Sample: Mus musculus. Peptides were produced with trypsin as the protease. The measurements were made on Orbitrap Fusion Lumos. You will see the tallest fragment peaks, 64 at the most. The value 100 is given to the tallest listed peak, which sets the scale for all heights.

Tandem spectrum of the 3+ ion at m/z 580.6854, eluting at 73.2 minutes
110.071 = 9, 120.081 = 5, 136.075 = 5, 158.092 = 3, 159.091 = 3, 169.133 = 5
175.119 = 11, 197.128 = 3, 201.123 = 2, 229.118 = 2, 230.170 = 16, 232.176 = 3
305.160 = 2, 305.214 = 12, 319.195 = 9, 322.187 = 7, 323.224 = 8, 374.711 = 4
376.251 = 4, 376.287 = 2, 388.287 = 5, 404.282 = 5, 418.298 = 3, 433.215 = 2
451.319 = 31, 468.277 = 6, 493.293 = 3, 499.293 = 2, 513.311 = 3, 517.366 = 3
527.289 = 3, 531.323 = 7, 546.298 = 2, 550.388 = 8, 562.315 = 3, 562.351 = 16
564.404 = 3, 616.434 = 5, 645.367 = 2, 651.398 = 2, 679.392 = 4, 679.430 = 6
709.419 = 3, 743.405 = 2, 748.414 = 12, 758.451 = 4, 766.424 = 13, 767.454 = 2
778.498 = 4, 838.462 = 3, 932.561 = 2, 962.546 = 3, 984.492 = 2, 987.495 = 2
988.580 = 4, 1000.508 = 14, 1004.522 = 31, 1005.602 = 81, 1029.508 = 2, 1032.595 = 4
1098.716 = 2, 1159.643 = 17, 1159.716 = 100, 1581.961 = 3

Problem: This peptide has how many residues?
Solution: Residue count: 11.

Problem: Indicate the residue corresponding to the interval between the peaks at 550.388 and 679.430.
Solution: Subtraction gives 129.042, which matches the residue mass of glutamate (E) (129.043).

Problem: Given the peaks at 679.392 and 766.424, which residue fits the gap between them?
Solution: It works out to 87.032, which fits serine (S) (residue mass 87.032).

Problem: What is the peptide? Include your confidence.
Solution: [+304.2071]-STSVSPVVEVK[+304.2071]
Certainty: secure
Competing matches: none close

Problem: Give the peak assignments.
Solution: 451.319 y1, 766.424 b5, 748.414 b5-H2O, 305.214 intact tag, 550.388 y2, 531.323 y7++, 679.430 y3, 679.392 b4, 778.498 y4, 493.293 b2, 962.546 b7, 562.315 b3-H2O, 651.398 a4